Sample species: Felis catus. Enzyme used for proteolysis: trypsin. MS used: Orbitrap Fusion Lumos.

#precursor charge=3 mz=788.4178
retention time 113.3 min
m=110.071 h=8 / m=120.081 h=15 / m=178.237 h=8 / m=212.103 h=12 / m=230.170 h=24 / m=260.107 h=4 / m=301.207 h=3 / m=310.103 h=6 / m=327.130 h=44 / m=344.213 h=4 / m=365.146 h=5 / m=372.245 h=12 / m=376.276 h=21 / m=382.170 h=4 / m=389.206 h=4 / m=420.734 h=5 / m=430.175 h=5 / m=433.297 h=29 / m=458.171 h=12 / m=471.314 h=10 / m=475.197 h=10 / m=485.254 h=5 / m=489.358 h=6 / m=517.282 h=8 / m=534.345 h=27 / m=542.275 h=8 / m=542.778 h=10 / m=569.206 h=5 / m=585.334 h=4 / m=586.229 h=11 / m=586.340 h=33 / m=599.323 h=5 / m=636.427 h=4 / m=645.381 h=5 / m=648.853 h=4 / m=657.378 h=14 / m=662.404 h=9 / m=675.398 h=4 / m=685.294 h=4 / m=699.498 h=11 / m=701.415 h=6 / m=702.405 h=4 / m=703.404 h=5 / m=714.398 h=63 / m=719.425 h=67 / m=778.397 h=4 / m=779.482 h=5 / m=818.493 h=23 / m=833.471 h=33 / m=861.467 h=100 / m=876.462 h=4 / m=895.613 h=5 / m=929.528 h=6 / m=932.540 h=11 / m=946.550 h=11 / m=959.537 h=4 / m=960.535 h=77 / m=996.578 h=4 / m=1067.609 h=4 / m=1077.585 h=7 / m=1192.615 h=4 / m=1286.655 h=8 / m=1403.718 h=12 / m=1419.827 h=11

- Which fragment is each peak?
  376.276 is y1 +K[TMT6plex], 433.297 is y2 +G, 534.345 is y3 +T, 662.404 is y4 +Q, 719.425 is y5 +G, 818.493 is y6 +V, 946.550 is y7 +Q, 1077.585 is y8 +M, 1192.615 is y9 +D, 1403.718 is y11 +PN, 301.207 is b1 +[TMT6plex]-A, 372.245 is b2 +A, 471.314 is b3 +V, 586.340 is b4 +D, 657.378 is b5 +A, 714.398 is b6 +G, 861.467 is b7 +F, 960.535 is b8 +V, 1286.655 is b11 +PND, 645.381 is y4-17, 701.415 is y5-18, 702.405 is y5-17, 929.528 is y7-17, 833.471 is a7, 932.540 is a8, 212.103 is PN internal, 260.107 is MQ internal, 327.130 is PND internal, 458.171 is PNDM internal, 586.229 is PNDMQ internal, 685.294 is PNDMQV internal, 120.081 is immonium F, 230.170 is cleaved tag

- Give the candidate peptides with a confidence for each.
  - [TMT6plex]-AAVDAGFVPNDMQVGQTGK[TMT6plex] - 0.99